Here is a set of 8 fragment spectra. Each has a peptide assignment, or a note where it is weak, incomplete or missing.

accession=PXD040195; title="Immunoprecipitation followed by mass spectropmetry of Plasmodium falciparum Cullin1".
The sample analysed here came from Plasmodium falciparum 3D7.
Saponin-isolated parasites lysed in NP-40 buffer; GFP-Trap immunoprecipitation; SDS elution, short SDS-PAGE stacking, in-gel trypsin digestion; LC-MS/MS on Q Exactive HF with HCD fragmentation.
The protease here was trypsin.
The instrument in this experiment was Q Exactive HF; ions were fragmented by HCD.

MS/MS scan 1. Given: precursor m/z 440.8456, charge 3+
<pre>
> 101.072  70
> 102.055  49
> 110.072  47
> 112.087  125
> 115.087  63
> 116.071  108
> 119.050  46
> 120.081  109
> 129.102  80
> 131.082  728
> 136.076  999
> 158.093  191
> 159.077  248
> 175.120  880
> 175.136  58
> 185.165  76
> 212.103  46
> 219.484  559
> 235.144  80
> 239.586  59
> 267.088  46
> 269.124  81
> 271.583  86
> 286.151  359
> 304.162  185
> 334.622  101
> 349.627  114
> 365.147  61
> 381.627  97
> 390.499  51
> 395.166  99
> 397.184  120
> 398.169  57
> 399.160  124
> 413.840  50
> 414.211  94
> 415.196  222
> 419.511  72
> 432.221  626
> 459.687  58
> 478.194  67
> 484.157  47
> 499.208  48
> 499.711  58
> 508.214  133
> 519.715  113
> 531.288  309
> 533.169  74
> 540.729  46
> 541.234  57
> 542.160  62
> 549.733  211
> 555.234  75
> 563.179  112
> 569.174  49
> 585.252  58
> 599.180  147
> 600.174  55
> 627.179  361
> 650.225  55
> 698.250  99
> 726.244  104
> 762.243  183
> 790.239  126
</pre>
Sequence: SAM[+15.9949]PEGYVQER, carrying a calcium ion in place of two protons (+37.947 Da) at an undetermined site
Conf.: 90%
Not ruled out: -
Explained peaks: 136.076 = imm(Y), 175.120 = y1, 131.082 = a2, 432.221 = y3, 627.179 = b6, 286.151 = y2-H2O, 531.288 = y4, 159.077 = b2, 415.196 = y3-NH3, 158.093 = y1-NH3, 304.162 = y2, 762.243 = a7, 599.180 = a6, 508.214 = y8^2+, 790.239 = b7, 112.087 = imm(R-NH3), 563.179 = b6-CH4SO, 726.244 = b7-CH4SO, 414.211 = y3-H2O, 419.511 = precursor-CH4SO^3+, 101.072 = imm(Q), 459.687 = y7^2+, 499.711 = y8-H2O^2+ isotope, 102.055 = imm(E), 499.208 = y8-H2O^2+

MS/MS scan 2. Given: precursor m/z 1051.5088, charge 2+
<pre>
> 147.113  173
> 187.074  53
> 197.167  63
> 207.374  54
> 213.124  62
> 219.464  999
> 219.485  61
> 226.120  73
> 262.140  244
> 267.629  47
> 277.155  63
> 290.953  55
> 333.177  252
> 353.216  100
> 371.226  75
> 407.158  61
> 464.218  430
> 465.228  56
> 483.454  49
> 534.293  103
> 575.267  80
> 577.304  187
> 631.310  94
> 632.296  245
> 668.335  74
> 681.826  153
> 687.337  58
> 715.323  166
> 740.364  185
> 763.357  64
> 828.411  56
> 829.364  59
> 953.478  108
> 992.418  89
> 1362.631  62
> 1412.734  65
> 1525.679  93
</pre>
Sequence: KLEYNYNSHNVYIMADK
Conf.: 99%
Not ruled out: -
Explained peaks: 464.218 = y4, 333.177 = y3, 632.296 = b10^2+, 262.140 = y2, 577.304 = y5, 740.364 = y6, 147.113 = y1, 681.826 = b11^2+, 953.478 = y8, 534.293 = b4, 353.216 = b3-H2O, 631.310 = b5-NH3, 575.267 = b9^2+, 371.226 = b3, 763.357 = b12^2+, 277.155 = internal YI, 407.158 = internal EYN

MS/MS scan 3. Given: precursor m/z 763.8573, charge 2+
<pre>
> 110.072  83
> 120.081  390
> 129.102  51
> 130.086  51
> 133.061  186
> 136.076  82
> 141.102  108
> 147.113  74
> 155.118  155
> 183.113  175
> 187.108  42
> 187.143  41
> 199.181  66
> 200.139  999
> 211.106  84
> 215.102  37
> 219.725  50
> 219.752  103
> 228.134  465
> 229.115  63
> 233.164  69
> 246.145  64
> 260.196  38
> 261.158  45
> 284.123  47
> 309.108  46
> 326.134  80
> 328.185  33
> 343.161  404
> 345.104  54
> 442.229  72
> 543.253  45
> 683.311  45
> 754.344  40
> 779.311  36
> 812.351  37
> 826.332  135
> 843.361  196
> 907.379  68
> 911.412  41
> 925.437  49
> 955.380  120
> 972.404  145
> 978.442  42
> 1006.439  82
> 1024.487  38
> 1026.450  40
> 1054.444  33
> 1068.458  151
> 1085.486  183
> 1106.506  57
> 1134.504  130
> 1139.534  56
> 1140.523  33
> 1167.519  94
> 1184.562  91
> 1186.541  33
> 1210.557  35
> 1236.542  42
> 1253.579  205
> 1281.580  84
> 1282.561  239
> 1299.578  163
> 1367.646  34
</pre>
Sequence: NLDVNVWDIC[+57.0215]LK with a potassium ion in place of a proton (+37.956 Da); the site is not settled
Conf.: 40%
Not ruled out: something unlisted [60%]
Explained peaks: 200.139 = a2, 228.134 = b2, 343.161 = b3, 1282.561 = y10-NH3, 1085.486 = y8, 1299.578 = y10, 1068.458 = y8-NH3, 1167.519 = y9-NH3, 1184.562 = y9, 211.106 = b2-NH3, 1281.580 = y10-H2O, 326.134 = b3-NH3, 147.113 = y1, 442.229 = b4, 129.102 = y1-H2O, 130.086 = y1-NH3, 187.108 = internal DV-CO, 260.196 = y2, 215.102 = internal DV, 328.185 = internal LDV

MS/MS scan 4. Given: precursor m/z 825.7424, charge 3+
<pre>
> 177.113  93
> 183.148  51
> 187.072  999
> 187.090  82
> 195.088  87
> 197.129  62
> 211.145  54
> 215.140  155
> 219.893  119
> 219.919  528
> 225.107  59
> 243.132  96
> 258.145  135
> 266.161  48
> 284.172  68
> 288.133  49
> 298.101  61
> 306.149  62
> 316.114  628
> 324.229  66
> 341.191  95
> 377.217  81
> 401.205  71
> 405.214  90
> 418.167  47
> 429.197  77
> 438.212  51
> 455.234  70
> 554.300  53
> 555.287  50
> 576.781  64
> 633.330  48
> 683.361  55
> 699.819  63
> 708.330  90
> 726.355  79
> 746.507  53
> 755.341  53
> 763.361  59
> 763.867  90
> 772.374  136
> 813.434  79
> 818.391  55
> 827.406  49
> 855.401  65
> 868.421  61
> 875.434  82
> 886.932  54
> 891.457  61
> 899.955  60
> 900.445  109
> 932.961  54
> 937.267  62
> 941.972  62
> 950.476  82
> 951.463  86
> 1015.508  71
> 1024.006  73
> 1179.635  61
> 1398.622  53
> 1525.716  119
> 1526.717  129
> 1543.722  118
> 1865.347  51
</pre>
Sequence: GEELFTGVVPILVELDGDVNGHK, carrying a calcium ion in place of two protons (+37.947 Da) at an undetermined site
Conf.: 90%
Not ruled out: -
Explained peaks: 187.072 = b2, 316.114 = b3, 215.140 = internal EL-CO, 772.374 = y14^2+, 258.145 = internal TGV, 1526.717 = y14-NH3, 1525.716 = y14-H2O, 1543.722 = y14, 243.132 = internal EL, 341.191 = y3, 405.214 = internal FTGV, 763.867 = y14-NH3^2+, 708.330 = y7-H2O, 195.088 = internal GH, 950.476 = y18^2+, 726.355 = y7, 429.197 = b4, 1024.006 = y19^2+, 401.205 = a4, 1015.508 = y19-NH3^2+, 455.234 = y4, 284.172 = y2, 324.229 = internal PIL, 197.129 = internal VP, 941.972 = y18-NH3^2+, 298.101 = b3-H2O, 899.955 = y17^2+, 763.361 = y14-H2O^2+, 211.145 = internal PI, 554.300 = y5, 438.212 = y4-NH3, 183.148 = internal PI-CO, 266.161 = y2-H2O

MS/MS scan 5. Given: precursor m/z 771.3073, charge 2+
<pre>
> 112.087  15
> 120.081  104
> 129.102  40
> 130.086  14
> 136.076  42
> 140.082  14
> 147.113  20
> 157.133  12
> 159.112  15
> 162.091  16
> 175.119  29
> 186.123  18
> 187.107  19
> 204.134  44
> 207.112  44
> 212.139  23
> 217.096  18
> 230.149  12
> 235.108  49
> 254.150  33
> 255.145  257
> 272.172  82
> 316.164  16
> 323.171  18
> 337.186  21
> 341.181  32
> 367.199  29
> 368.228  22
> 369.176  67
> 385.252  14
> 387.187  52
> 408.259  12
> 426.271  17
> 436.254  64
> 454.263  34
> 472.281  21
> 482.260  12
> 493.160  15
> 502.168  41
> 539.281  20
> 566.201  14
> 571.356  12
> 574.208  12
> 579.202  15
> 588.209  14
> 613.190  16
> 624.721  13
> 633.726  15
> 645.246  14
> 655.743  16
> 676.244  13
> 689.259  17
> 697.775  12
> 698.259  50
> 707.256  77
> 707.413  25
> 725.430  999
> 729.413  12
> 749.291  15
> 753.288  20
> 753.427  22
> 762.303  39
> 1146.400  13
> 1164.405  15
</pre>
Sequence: FSVSGEGEGDATYGK, carrying a calcium ion in place of two protons (+37.947 Da) at an undetermined site
Conf.: 75%
Not ruled out: something unlisted [25%]
Explained peaks: 120.081 = imm(F), 235.108 = b2, 204.134 = y2, 207.112 = a2, 136.076 = imm(Y), 129.102 = y1-H2O, 762.303 = precursor-H2O^2+, 367.199 = y3, 539.281 = y5, 147.113 = y1, 187.107 = y2-NH3, 217.096 = b2-H2O, 186.123 = y2-H2O, 689.259 = y14-NH3^2+, 316.164 = b3-H2O, 645.246 = y13-H2O^2+, 130.086 = y1-NH3, 697.775 = y14^2+

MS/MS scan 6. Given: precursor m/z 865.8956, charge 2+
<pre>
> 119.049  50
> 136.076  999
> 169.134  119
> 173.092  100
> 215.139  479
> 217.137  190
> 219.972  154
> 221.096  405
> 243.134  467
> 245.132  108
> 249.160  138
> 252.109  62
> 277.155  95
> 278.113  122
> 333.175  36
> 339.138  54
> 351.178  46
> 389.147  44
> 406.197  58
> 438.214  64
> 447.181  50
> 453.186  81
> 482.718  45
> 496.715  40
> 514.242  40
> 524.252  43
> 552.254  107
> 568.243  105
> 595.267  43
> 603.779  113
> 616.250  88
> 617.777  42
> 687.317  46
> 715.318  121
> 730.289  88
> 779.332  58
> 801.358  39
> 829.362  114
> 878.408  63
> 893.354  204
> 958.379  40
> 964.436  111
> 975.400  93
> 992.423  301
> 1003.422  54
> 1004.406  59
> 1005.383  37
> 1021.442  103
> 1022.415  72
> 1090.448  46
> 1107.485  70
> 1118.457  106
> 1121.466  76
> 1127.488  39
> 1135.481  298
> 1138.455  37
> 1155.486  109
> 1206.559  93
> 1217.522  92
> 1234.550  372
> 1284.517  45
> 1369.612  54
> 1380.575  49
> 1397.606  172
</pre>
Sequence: LEYNYNSHNVYIMA
Conf.: 99%
Not ruled out: -
Explained peaks: 136.076 = imm(Y), 215.139 = a2, 243.134 = b2, 221.096 = y2, 1234.550 = b10, 1135.481 = b9, 217.137 = internal IM-CO, 1397.606 = b11, 249.160 = internal YI-CO, 278.113 = internal YN, 245.132 = internal IM, 1118.457 = b9-NH3, 568.243 = b9^2+, 1021.442 = b8, 277.155 = internal YI, 1206.559 = a10, 1217.522 = b10-NH3, 453.186 = internal NSHN, 1107.485 = a9, 252.109 = internal HN, 1004.406 = b8-NH3, 779.332 = b6-H2O, 406.197 = b3, 1003.422 = b8-H2O, 1369.612 = a11, 1380.575 = b11-NH3, 351.178 = internal HNV, 617.777 = b10^2+, 514.242 = internal HNVY

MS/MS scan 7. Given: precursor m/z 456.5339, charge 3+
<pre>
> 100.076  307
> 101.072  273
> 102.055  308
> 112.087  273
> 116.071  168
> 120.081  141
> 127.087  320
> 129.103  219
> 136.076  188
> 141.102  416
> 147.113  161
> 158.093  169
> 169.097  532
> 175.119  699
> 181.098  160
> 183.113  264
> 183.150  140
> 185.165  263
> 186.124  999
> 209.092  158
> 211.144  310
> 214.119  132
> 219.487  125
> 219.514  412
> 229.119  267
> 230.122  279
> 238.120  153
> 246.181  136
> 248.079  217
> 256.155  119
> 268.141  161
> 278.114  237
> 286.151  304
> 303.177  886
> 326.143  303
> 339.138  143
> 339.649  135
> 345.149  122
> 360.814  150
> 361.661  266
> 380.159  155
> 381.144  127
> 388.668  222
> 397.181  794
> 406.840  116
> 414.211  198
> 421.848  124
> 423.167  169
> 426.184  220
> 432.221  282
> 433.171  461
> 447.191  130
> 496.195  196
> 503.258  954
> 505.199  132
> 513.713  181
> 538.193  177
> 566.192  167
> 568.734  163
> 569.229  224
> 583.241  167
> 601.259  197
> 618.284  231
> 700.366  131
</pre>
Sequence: NVQDAIADAEQR + a calcium ion in place of two protons (+37.947 Da) (site open)
Conf.: 90%
Not ruled out: -
Explained peaks: 186.124 = a2, 503.258 = y4, 303.177 = y2, 175.119 = y1, 102.055 = imm(E), 286.151 = y2-NH3, 432.221 = y3, 112.087 = imm(R-NH3), 101.072 = imm(Q), 618.284 = y5, 569.229 = y10-NH3^2+, 414.211 = y3-H2O, 601.259 = y5-NH3, 513.713 = y9^2+, 538.193 = a5, 158.093 = y1-NH3, 566.192 = b5, 568.734 = y10-H2O^2+, 214.119 = b2, 505.199 = y9-NH3^2+

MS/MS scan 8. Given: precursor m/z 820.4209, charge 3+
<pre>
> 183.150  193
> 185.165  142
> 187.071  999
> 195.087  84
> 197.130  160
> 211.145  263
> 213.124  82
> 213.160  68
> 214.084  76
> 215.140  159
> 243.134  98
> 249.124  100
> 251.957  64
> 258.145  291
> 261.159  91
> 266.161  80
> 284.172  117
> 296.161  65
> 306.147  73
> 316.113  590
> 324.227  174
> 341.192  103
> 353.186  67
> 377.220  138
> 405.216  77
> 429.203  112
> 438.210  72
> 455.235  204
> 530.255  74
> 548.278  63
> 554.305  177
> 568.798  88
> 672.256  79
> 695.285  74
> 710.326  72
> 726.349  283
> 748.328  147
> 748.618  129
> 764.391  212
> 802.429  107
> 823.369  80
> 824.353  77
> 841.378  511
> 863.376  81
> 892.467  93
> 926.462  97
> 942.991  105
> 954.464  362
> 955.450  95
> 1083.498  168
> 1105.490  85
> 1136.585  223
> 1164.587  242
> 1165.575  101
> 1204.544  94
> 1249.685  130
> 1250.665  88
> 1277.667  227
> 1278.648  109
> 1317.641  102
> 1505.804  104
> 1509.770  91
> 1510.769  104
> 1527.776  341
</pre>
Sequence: GEELFTGVVPILVELDGDVNGHK, carrying a sodium ion in place of a proton (+21.982 Da) at an undetermined site
Conf.: 90%
Not ruled out: -
Explained peaks: 187.071 = b2, 316.113 = b3, 841.378 = y8, 954.464 = y9, 1527.776 = y14, 258.145 = internal TGV, 726.349 = y7, 211.145 = internal PI, 764.391 = y14^2+, 455.235 = y4, 183.150 = internal PI-CO, 554.305 = y5, 324.227 = internal PIL, 197.130 = internal VP, 215.140 = internal EL-CO, 185.165 = internal LV-CO, 284.172 = y2, 429.203 = b4, 1510.769 = y14-H2O isotope, 341.192 = y3, 1317.641 = y12, 249.124 = internal FT, 243.134 = internal EL, 1204.544 = y11, 1509.770 = y14-H2O, 261.159 = internal LF, 1105.490 = y10, 195.087 = internal GH, 266.161 = y2-H2O, 823.369 = y8-H2O, 824.353 = y8-NH3, 405.216 = internal FTGV, 306.147 = internal FTG, 438.210 = y4-NH3, 213.160 = internal LV